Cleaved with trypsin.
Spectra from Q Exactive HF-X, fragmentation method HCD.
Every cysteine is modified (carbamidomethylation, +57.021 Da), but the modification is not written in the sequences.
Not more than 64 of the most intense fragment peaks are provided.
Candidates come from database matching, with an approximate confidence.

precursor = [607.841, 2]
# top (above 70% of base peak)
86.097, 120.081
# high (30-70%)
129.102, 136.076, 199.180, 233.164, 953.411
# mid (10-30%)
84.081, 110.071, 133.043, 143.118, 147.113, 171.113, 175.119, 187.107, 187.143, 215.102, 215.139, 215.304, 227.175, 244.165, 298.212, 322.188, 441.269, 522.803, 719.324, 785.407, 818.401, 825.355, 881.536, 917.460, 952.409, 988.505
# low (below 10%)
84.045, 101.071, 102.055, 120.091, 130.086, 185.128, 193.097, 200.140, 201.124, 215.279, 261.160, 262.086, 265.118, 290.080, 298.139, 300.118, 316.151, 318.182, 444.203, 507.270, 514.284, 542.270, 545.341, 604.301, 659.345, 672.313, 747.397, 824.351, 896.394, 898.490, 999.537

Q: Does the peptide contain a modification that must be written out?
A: Nope.

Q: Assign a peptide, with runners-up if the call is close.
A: ILAVVDESNVR
ID confidence: 99%

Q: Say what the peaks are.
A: 84.045 = Imm-E-H2O, 86.097 = Imm-L/I, 102.055 = Imm-E, 175.119 = y1, 199.180 = a2, 227.175 = b2, 298.212 = b3, 604.301 = y5, 719.324 = y6, 818.401 = y7, 917.460 = y8, 988.505 = y9

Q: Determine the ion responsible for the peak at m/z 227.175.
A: What appears at m/z 227.175 is b2, namely the first 2 residues (IL), charge 1+.